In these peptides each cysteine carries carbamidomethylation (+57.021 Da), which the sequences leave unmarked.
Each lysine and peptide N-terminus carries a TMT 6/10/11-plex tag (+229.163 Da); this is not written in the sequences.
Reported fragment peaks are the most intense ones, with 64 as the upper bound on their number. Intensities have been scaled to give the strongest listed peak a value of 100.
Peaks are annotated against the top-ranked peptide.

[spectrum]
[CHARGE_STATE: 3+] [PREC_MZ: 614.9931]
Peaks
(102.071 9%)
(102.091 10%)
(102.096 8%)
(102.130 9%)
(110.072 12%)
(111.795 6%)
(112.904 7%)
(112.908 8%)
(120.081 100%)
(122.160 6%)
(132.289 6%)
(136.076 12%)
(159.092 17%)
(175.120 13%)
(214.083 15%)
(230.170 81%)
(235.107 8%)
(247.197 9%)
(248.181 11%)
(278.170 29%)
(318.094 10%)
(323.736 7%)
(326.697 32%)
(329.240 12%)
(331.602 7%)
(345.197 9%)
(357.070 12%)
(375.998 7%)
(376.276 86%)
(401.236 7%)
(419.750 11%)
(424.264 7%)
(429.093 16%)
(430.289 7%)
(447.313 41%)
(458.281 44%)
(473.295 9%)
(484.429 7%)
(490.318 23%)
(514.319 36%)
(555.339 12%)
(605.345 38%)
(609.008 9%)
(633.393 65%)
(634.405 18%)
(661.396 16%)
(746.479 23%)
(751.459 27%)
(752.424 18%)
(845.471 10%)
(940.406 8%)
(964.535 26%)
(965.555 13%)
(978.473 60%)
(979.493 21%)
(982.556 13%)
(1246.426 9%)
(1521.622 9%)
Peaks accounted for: 376.276 = y1 | 490.318 = y2 | 605.345 = y3 | 752.424 = y4 | 401.236 = b2 | 514.319 = b3 | 661.396 = b4 | 978.473 = b7 | 473.295 = y2-NH3 | 633.393 = a4 | 318.094 = int(SDD) | 120.081 = imm. F | 230.170 = cleaved tag
Best match: NGIFSDDIFDNK, probability 99%
Theoretical neutral mass: 1841.9565 Da
Mass error: +0.5 ppm
Backbone bonds with an ion: 8 of 11
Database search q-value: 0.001
Protein: Interferon-induced, double-stranded RNA-activated protein kinase (Eif2ak2, Q63184)
Location: 461-472
Species: Rattus norvegicus
Residues the ladder does not order: N1-G2, S5-D7

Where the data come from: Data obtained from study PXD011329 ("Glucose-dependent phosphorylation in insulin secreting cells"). Sample: Rattus norvegicus. Sample details: strain: INS-1E; material: cell lysate; medium: Krebs-Ringer bicarbonate HEPES buffer; multiplexed conditions: high glucose 16.7 mM and low glucose 2.5 mM at 5, 30 and 60 min. The proteins had been digested by trypsin. Analysis was carried out on LTQ Orbitrap Elite.